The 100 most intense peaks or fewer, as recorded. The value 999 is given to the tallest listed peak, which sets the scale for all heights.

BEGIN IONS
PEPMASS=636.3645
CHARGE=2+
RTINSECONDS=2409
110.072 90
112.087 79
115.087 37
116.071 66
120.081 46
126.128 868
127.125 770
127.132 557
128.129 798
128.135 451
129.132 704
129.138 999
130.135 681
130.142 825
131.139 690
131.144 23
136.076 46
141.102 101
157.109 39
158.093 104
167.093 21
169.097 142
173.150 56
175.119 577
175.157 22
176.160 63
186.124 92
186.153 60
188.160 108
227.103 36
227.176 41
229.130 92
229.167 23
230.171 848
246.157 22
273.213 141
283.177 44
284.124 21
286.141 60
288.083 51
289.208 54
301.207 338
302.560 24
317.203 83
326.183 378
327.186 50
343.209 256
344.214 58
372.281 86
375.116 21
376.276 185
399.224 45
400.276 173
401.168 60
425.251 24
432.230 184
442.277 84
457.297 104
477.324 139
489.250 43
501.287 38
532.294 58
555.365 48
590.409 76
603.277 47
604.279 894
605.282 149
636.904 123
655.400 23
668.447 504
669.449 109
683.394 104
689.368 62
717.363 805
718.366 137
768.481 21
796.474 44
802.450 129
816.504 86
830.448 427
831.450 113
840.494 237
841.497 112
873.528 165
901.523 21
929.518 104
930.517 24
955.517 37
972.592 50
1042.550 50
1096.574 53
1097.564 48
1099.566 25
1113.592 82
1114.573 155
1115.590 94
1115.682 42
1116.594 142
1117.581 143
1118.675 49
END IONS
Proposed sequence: [TMT6plex]-SDGDLIVPAR
ID confidence: 99%
PTMs: a TMT 6/10/11-plex tag on the N-terminus
Calculated monoisotopic mass: 1270.7084 Da
Precursor error: +4.7 ppm
Species: Mus musculus
Observed mass: 1270.714 Da
Interpreted peaks:
112.087	imm. R-NH3
126.128	reporter
127.125	reporter
127.132	reporter
128.129	reporter
128.135	reporter
129.132	reporter
129.138	reporter
130.135	reporter
130.142	reporter
131.139	reporter
131.144	reporter
141.102	internal PA-CO
157.109	y1-H2O
158.093	y1-NH3
169.097	internal PA
175.119	y1
227.176	internal LI
229.130	y2-NH3
230.171	intact tag
246.157	y2
286.141	internal GDL
288.083	internal DGD
289.208	a1
317.203	b1
326.183	y3-NH3
327.186	y3-NH3 M+1
343.209	y3
344.214	y3 M+1
399.224	internal GDLI
401.168	internal DGDL
425.251	y4-NH3
432.230	b2
442.277	y4
489.250	b3
555.365	y5
604.279	b4
605.282	b4 M+1
668.447	y6
669.449	y6 M+1
689.368	a5
717.363	b5
718.366	b5 M+1
802.450	a6
830.448	b6
831.450	b6 M+1
840.494	y8
841.497	y8 M+1
901.523	a7
929.518	b7
930.517	b7 M+1
955.517	y9
Likely co-fragmented peptide: [TMT6plex]-AVGPEITK[TMT6plex], charge 2, m/z 636.90; its peaks: y1 376.276, b2 400.276, b3 457.297, y2 477.324, y3 590.409, b5 683.394, b6 796.474, y5 816.504, y6 873.528, y7 972.592

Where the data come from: Organism of origin: Mus musculus. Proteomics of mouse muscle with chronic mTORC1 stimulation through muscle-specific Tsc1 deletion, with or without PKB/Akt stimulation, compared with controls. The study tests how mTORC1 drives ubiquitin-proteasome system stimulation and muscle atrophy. Sample conditions: material: skeletal muscle. Protease used: trypsin. For these measurements the instrument was Q Exactive HF.